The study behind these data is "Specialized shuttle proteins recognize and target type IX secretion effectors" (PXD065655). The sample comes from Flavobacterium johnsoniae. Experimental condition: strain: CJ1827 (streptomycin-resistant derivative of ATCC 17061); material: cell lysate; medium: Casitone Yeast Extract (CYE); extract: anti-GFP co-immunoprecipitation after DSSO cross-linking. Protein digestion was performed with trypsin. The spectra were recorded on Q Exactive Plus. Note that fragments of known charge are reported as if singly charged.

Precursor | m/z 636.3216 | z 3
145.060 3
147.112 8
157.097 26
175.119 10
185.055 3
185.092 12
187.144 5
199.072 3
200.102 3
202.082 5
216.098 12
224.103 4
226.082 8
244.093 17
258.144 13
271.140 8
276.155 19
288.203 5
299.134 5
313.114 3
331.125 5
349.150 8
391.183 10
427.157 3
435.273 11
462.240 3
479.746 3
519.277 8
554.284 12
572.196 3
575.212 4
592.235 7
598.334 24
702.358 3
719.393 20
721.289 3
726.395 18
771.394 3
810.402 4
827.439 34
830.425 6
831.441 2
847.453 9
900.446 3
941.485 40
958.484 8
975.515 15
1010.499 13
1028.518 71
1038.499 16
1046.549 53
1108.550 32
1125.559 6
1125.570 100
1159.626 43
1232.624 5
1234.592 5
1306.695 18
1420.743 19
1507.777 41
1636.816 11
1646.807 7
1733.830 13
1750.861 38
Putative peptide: GVNESNFLAQQSLKDEK
Assignment confidence: 0.99
Mods: none
Intensity explained: 49%
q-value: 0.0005
Protein match: Thiol-disulfide isomerase or thioredoxin (SAMN05444388_101701, A0A1M5H5D7)
Marked peaks:
ion	m/z
y1	147.112
y2	276.155
y3	391.183
y4	519.277
y6	719.393
y7	847.453
y8	975.515
y9	1046.549
y10	1159.626
y11	1306.695
y12	1420.743
y13	1507.777
y14	1636.816
y15	1750.861
b2	157.097
b3	271.140
y2-18	258.144
y7-17	830.425
y8-17	958.484
y8-17^2+	479.746
y14-17^2+	810.402
y15-17	1733.830
AQ internal	200.102
SN internal	202.082
QS internal	216.098
NE-18 internal	226.082
NE internal	244.093
NES-18 internal	313.114
NES internal	331.125
SNF internal	349.150